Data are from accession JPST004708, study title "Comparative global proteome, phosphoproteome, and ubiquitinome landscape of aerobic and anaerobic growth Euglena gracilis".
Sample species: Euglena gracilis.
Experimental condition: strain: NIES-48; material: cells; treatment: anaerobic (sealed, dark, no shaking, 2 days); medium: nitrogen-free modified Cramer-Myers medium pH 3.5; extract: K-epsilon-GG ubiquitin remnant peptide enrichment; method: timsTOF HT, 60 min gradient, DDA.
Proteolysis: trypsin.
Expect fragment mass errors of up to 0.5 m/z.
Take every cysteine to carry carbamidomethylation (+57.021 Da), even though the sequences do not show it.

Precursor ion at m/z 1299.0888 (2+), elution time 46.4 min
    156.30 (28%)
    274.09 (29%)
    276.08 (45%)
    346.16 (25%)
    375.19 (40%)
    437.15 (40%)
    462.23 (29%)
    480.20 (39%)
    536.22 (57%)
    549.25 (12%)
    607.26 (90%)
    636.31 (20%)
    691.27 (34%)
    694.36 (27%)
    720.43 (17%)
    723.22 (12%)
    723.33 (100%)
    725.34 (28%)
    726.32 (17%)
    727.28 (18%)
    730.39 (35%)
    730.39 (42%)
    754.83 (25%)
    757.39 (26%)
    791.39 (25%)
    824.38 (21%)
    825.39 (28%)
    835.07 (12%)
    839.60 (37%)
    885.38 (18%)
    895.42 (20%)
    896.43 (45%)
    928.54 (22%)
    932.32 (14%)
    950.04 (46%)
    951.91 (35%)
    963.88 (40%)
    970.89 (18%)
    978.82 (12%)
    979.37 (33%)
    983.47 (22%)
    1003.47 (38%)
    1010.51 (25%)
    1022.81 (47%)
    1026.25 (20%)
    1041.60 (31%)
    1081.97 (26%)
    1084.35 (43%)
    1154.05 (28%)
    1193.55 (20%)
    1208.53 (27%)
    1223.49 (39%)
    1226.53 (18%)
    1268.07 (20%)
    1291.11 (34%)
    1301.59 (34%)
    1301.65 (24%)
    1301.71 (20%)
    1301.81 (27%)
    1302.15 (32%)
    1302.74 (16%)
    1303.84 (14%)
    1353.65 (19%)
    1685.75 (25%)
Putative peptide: LCYVALDFDEEM[+15.9949]SLATSSSSVEK
Est. probability: 0.99
Modified residues: oxidation on M12 | Chemical formula: C110H173N25O43S2 | Error: +2.7 ppm | Cleavages seen: 14 of 22 | From protein: Actin (O65204) | Protein positions: 218-240 | Observed mass: 2596.163 Da
Peak labels: 276.08 -> y2, 375.19 -> y3, 462.23 -> y4, 549.25 -> y5, 636.31 -> y6, 723.33 -> y7, 824.38 -> y8, 895.42 -> y9, 274.09 -> b2, 437.15 -> b3, 536.22 -> b4, 607.26 -> b5, 720.43 -> b6, 1226.53 -> b10, 1353.65 -> y13-H2O, 1208.53 -> b10-H2O